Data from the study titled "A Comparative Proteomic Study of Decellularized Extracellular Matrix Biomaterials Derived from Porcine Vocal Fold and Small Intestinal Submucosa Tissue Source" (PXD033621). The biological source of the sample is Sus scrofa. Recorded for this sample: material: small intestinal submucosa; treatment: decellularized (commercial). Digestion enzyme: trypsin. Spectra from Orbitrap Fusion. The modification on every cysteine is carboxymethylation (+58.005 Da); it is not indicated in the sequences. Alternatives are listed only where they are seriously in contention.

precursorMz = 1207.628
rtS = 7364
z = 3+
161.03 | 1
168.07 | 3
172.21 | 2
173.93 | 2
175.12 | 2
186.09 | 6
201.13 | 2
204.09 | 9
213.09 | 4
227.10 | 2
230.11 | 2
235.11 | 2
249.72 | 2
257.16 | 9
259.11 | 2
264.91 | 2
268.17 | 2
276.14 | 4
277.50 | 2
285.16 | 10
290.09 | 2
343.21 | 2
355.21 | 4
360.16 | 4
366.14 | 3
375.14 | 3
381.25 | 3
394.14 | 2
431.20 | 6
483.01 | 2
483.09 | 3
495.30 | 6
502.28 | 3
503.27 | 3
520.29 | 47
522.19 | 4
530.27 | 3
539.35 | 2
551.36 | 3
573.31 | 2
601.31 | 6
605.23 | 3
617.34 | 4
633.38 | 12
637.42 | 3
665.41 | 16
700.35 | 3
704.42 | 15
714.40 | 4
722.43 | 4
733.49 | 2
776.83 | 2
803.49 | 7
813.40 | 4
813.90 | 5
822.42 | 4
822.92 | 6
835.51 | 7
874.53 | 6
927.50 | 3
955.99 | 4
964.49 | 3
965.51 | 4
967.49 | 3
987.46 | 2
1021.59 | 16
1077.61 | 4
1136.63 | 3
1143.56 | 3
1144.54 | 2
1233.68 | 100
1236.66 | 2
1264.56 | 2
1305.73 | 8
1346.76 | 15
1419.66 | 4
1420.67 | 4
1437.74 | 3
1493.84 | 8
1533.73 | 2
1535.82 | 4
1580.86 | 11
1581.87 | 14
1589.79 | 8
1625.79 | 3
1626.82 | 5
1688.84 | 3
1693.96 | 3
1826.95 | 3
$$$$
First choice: unknown
Observed mass: 3619.862 Da